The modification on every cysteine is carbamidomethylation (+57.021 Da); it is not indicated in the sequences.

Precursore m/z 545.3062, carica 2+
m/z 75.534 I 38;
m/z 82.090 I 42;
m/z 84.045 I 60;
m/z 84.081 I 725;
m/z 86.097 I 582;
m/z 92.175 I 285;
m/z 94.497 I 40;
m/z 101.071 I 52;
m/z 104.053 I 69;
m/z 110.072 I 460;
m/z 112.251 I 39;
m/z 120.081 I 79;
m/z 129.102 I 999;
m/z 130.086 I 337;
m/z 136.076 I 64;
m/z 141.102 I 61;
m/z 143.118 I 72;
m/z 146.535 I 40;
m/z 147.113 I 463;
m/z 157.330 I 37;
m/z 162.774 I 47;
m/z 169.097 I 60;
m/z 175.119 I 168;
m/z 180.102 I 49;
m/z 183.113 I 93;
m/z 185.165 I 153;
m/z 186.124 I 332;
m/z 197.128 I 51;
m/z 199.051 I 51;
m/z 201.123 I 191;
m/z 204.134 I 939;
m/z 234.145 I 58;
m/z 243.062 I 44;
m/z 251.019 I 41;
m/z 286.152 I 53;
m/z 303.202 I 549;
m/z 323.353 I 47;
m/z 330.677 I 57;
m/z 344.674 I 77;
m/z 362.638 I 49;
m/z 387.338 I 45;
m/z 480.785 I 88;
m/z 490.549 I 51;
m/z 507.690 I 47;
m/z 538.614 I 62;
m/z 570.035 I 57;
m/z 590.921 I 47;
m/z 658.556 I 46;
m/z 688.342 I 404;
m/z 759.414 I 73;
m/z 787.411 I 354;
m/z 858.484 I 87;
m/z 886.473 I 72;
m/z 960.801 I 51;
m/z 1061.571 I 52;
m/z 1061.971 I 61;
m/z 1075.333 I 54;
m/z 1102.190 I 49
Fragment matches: {"y1": 147.113, "y2": 204.134, "y3": 303.202, "y9 2+": 480.785, "b2": 286.152, "b6": 688.342, "b6 2+": 344.674, "b7": 787.411, "b8": 886.473, "y1-H2O": 129.102, "y1-NH3": 130.086, "y2-H2O": 186.124, "a7": 759.414, "a8": 858.484, "immonium E-H2O": 84.045, "immonium K-NH3": 84.081, "immonium Y": 136.076}
Proposed peptide: ERAPYAVVGK
Estimated probability: 99%
Close rivals: -
Formula: C49H80N14O14; Calculated mass: 1088.5978 Da; Explained intensity: 61%; Cleavages seen: 6 of 9; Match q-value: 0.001; Organism: Aliivibrio salmonicida; Precursor neutral mass: 1088.598 Da

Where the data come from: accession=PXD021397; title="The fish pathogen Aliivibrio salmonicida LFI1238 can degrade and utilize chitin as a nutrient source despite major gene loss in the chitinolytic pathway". Sample source (organism): Aliivibrio salmonicida LFI1238. Conditions of this sample: strain: LFI1238; medium: minimal medium with 1% beta-chitin as sole carbon source; time: mid-exponential phase. Digestion was done with trypsin. Fragmentation was carried out by HCD, with Q Exactive as the instrument.